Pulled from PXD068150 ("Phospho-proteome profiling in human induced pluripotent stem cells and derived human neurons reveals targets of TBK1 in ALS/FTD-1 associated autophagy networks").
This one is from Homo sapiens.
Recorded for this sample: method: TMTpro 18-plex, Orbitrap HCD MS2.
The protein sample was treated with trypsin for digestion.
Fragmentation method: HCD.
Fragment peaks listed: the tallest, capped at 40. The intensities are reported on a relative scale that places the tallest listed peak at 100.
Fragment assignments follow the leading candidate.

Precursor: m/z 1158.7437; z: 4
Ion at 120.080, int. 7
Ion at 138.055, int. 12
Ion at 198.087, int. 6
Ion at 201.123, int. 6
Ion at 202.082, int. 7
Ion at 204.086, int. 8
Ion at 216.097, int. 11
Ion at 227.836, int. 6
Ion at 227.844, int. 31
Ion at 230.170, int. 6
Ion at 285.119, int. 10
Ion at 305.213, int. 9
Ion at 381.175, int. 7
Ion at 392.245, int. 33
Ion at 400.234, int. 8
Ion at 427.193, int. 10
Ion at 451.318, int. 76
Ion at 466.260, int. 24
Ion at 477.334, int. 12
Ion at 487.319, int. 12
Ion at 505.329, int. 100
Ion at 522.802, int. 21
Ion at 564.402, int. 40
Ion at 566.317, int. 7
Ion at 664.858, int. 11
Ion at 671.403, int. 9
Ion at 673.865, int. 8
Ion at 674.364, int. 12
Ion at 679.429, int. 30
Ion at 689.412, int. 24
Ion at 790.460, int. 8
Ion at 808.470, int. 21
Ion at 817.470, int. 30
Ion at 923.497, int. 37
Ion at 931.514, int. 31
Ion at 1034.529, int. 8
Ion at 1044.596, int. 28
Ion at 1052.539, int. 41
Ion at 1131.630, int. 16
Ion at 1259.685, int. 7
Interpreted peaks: 120.080: Imm-F | 198.087: int(SQ-18) | 201.123: int(LS) | 202.082: int(SN) | 216.097: int(SQ) | 305.213: intact tag | 392.245: b(1) | 427.193: int(PSQN) | 451.318: y(1) | 477.334: a(2) | 487.319: b(2)-18 | 505.329: b(2) | 564.402: y(2) | 671.403: b(4)-18 | 679.429: y(3) | 689.412: b(4) | 790.460: y(4)-18 | 808.470: y(4) | 817.470: b(5) | 923.497: y(5) | 931.514: b(6) | 1034.529: y(6)-18 | 1044.596: b(7) | 1052.539: y(6) | 1131.630: b(8) | 1259.685: b(9)
Proposed peptide: [+304.2071]-SLPSQNLSQS[+79.9663]LSNS[+79.9663]FNS[+79.9663]SYM[+15.9949]SSDNESDIEDEDLK[+304.2071]
Estimated confidence: 10%
Other possibilities: [+304.2071]-SLPSQNLSQS[+79.9663]LSNS[+79.9663]FNSS[+79.9663]YM[+15.9949]SSDNESDIEDEDLK[+304.2071], 10%; [+304.2071]-SLPSQNLSQS[+79.9663]LSNSFNS[+79.9663]S[+79.9663]YM[+15.9949]SSDNESDIEDEDLK[+304.2071], 10%; [+304.2071]-SLPSQNLSQSLSNS[+79.9663]FNS[+79.9663]SYM[+15.9949]SSDNES[+79.9663]DIEDEDLK[+304.2071], 5%; something else, 65%
The fragments leave the site open.
Measured neutral mass: 4630.946 Da